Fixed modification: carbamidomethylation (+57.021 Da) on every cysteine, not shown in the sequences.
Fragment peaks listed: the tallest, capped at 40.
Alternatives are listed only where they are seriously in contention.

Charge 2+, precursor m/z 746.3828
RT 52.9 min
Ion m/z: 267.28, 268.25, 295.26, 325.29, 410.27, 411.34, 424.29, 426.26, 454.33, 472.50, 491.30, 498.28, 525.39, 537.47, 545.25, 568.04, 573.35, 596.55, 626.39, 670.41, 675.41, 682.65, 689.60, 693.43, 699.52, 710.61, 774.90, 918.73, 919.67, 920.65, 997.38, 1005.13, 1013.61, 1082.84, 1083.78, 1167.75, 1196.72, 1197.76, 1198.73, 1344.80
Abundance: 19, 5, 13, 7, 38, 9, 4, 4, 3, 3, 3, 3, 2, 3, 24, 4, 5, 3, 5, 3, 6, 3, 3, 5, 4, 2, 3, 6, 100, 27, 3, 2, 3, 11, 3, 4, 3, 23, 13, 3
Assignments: 268.25 is y2; 325.29 is y3; 424.29 is y4; 537.47 is y5; 919.67 is y8; 1082.84 is y9; 1197.76 is y10; 1344.80 is y11; 295.26 is b2; 410.27 is b3; 573.35 is b4; 670.41 is b5; 1167.75 is b9; 267.28 is a2; 545.25 is a4; 1196.72 is a10; 411.34 is b3 M+1; 920.65 is y8 M+1; 1083.78 is y9 M+1; 1198.73 is y10 M+1
First choice: FFDYPVWLVGDK(+6.02), probability 99%
Mods: a heavy SILAC label on K12
Molecular formula: C69[13C]6H100N14O18
Precursor error: -2.1 ppm
Organism: Saccharomyces cerevisiae
Measured neutral mass: 1490.751 Da

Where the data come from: Sample source (organism): Saccharomyces cerevisiae. The study screens for substrates of the yeast ubiquitin ligase Hrt3 (F-box subunit of the SCF complex) by combining SILAC quantitative proteomics with Hrt3 overexpression and knockout. Light- and heavy-labelled cultures are mixed, and ubiquitin conjugates or total lysates are separated by SDS-PAGE into gel slices for LC-MS/MS. Recorded for this sample: material: cells; medium: synthetic complete medium (SILAC light/heavy); time: early logarithmic phase. Digestion enzyme: trypsin. Setup: LTQ Orbitrap Velos, CID. The fragment scans are low resolution (about ±0.5 m/z).